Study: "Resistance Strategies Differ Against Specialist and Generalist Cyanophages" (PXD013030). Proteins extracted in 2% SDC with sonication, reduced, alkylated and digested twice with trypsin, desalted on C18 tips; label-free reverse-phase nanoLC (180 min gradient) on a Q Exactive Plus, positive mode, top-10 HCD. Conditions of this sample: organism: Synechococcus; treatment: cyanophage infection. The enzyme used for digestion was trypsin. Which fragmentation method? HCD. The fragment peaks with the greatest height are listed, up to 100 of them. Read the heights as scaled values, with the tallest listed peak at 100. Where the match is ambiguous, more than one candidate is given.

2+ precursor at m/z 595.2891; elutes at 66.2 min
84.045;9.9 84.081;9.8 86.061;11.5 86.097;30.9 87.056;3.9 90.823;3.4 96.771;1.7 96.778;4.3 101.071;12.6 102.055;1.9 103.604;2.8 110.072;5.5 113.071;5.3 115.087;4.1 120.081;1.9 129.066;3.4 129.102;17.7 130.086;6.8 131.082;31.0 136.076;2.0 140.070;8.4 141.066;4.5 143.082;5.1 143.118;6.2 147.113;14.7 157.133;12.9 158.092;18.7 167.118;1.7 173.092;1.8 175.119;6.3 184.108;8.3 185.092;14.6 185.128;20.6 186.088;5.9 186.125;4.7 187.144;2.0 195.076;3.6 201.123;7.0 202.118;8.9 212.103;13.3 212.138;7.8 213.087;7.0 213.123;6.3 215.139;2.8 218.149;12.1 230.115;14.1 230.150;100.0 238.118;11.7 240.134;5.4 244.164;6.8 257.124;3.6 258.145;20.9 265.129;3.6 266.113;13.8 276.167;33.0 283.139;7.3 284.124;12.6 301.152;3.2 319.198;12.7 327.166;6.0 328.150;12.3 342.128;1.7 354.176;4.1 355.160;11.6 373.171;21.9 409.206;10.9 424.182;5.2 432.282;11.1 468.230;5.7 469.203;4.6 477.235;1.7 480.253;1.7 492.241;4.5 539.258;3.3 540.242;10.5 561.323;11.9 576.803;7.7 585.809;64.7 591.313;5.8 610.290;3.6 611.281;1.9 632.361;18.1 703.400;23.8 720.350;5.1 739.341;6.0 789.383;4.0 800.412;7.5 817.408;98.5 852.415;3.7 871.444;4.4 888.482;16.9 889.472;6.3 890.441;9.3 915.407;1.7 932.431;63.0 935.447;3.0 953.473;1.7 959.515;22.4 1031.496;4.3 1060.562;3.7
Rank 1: (+57.02)-TVDPEVTDTR
Posterior probability: 60%
Alternatives: another sequence or form 40%
Ions assigned: y1+ (175.12) | y2+ (276.17) | y4+ (492.24) | y5+ (591.31) | y6+ (720.35) | y7+ (817.41) | y7++ (409.21) | y8+ (932.43) | y9+ (1031.50) | b2+ (258.15) | b3+ (373.17) | y1-NH3+ (158.09) | y8-NH3+ (915.41) | b2-H2O+ (240.13) | b3-H2O+ (355.16) | a1+ (131.08) | a2+ (230.15) | internal-DPE (342.13) | imm E-H2O (84.05) | imm E (102.06)